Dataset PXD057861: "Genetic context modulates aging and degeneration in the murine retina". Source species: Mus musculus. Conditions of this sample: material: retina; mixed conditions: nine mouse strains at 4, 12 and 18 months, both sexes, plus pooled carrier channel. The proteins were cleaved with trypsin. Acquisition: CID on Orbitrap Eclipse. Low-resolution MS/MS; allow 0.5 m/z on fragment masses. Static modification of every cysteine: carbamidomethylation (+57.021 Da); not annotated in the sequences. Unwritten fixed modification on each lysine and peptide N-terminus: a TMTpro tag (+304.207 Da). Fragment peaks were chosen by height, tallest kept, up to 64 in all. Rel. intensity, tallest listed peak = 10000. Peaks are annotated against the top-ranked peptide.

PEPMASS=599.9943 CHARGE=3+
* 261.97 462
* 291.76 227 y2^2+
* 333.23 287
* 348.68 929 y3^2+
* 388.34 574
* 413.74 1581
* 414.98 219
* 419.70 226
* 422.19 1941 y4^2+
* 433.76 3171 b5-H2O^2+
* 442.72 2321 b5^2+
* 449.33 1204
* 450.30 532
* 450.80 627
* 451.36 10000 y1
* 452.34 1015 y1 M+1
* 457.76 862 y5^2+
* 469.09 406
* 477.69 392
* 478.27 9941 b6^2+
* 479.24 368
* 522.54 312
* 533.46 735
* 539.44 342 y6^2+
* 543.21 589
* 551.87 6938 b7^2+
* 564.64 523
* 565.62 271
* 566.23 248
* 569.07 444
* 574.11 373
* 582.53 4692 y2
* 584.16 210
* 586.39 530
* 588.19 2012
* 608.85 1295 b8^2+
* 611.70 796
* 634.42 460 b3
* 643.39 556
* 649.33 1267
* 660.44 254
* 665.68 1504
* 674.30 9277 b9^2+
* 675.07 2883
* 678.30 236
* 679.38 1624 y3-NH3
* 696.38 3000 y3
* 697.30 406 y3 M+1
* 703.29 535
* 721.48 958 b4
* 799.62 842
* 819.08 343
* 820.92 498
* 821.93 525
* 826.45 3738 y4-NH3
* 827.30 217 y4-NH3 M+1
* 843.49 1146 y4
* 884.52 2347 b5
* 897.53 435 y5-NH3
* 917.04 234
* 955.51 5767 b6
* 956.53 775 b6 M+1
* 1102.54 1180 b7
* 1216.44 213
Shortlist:
- SLESYAFNMK	0.99
Mods: only the fixed ones | Molecular formula: C69[13C]14H130N14[15N]4O23S | Calculated mass: 1796.9628 Da | Error: -1.0 ppm | Explained intensity: 76% | Organism: Mus musculus | Peptide ends: one end was not made by the enzyme